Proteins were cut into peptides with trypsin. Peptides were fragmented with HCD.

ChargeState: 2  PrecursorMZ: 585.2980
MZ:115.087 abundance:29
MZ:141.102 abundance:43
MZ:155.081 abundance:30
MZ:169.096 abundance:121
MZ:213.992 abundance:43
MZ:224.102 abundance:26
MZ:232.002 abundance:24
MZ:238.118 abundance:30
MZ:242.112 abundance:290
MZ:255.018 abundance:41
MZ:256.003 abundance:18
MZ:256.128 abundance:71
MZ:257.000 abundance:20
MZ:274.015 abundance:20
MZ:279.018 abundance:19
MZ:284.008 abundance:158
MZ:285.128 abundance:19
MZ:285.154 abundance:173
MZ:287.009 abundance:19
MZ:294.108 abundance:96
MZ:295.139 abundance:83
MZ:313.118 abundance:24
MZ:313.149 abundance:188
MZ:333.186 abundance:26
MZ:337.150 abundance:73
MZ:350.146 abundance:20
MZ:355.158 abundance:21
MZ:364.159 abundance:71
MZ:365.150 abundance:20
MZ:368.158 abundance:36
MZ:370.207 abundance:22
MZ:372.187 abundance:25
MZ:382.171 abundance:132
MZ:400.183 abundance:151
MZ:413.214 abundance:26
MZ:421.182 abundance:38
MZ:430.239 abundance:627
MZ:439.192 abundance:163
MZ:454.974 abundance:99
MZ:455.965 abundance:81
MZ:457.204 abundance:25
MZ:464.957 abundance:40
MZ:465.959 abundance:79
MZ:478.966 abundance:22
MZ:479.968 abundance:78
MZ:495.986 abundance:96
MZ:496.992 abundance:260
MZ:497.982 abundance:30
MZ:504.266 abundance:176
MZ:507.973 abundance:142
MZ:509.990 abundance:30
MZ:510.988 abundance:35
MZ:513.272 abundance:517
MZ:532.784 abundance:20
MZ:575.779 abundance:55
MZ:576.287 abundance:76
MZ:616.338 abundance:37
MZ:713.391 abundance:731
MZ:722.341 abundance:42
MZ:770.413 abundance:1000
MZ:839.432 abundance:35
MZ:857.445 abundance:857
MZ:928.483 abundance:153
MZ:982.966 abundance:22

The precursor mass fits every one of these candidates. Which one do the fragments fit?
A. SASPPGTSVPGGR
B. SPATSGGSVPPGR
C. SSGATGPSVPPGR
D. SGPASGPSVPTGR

Option D, SGPASGPSVPTGR.

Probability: 99%
Assigned peaks:
| m/z | ion |
|---|---|
| 141.102 | PA-CO internal |
| 155.081 | GP internal |
| 169.096 | PA internal |
| 224.102 | b3-H2O |
| 238.118 | PAS-H2O internal |
| 242.112 | b3 |
| 256.128 | PAS internal |
| 285.154 | a4 |
| 295.139 | b4-H2O |
| 313.149 | b4 |
| 333.186 | y3 |
| 372.187 | a5 |
| 382.171 | b5-H2O |
| 400.183 | b5 |
| 413.214 | y4-NH3 |
| 430.239 | y4 |
| 439.192 | b6-H2O |
| 457.204 | b6 |
| 504.266 | y11-H2O²⁺ |
| 513.272 | y11²⁺ |
| 576.287 | prec-H2O²⁺ |
| 616.338 | y6 |
| 713.391 | y7 |
| 722.341 | b9-H2O |
| 770.413 | y8 |
| 839.432 | y9-H2O |
| 857.445 | y9 |
| 928.483 | y10 |